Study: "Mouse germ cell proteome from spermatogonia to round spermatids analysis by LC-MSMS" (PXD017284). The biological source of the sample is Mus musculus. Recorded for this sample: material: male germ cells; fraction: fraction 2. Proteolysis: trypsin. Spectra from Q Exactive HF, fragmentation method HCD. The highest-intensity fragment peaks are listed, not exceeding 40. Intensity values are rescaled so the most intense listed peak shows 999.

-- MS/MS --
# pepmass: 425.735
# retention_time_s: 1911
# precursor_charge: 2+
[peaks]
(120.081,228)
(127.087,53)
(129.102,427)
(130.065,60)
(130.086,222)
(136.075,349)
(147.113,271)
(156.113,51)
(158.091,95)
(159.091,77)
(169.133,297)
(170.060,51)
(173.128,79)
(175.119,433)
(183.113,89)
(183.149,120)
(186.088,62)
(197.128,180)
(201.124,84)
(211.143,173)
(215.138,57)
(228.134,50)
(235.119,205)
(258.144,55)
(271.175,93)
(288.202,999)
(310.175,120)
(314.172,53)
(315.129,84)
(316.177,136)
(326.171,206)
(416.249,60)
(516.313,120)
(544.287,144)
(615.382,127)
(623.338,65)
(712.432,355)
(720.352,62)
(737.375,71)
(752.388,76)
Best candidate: LNAELYK (probable, 95%)
Mods: none
Molecular formula: C39H63N9O12
Calculated monoisotopic mass: 849.4596 Da
Protein match: Coiled-coil-helix-coiled-coil-helix domain containing 6 (Chchd6, E9Q4M4)
Protein positions: 175-181
Measured neutral mass: 849.455 Da
Annotated peaks: y1 = 147.113, y2 = 310.175, y5 = 623.338, y6 = 737.375, b2 = 228.134, y1-H2O = 129.102, y1-NH3 = 130.086, y6-NH3 = 720.352, a3 = 271.175, Y immonium = 136.075